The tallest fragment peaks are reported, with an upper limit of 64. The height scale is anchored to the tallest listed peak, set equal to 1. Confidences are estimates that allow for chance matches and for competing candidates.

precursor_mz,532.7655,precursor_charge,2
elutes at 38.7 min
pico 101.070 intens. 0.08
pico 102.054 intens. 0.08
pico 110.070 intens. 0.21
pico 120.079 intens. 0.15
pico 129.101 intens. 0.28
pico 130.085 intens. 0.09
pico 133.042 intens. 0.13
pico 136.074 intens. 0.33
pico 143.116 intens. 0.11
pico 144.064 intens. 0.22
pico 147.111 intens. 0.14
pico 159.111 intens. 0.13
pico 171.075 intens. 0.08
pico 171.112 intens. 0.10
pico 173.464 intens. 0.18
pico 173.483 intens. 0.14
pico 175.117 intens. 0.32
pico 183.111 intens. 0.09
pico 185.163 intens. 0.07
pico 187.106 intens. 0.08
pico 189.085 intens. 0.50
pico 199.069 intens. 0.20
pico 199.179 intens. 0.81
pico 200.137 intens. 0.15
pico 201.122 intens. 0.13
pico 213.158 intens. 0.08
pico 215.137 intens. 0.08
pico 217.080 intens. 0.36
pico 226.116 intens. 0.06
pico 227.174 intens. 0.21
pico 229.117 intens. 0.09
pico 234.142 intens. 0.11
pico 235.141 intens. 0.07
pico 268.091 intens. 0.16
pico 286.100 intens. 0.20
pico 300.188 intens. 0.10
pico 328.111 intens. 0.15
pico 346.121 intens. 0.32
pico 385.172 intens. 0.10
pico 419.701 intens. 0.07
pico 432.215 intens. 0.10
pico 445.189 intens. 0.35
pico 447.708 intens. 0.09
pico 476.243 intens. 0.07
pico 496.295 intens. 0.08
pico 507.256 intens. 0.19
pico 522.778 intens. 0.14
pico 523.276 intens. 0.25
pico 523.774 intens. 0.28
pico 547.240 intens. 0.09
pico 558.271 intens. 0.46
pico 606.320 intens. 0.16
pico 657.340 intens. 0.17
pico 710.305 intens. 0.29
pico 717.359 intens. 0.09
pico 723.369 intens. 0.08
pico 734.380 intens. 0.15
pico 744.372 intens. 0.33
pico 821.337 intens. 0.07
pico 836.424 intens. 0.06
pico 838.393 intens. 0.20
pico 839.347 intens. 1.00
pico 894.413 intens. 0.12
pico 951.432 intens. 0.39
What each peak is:
147.111	y1
234.142	y2
507.256	y4
606.320	y5
734.380	y6
894.413	y7
447.708	y7^2
951.432	y8
171.112	b2
558.271	b5
129.101	y1-H2O
130.085	y1-NH3
717.359	y6-NH3
143.116	a2
101.070	imm. Q
133.042	imm. C(cam)
Sequence: LGC(cam)QVC(cam)LSK
Match probability: 0.99
PTMs: carbamidomethylation on C3 and carbamidomethylation on C6
Calculated mass: 1063.5154 Da
Matched intensity: 22%
Residues the ladder does not order: C6-L7

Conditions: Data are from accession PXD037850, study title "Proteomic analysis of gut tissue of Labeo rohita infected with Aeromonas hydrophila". Species sampled: Labeo rohita. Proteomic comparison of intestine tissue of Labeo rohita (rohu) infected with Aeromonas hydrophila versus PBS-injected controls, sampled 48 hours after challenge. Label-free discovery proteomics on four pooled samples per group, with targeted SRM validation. Recorded for this sample: material: intestine tissue; treatment: vehicle (PBS injection); time: 48 hours post infection. The sample was digested using trypsin. Note that the data were acquired on Orbitrap Fusion with HCD fragmentation.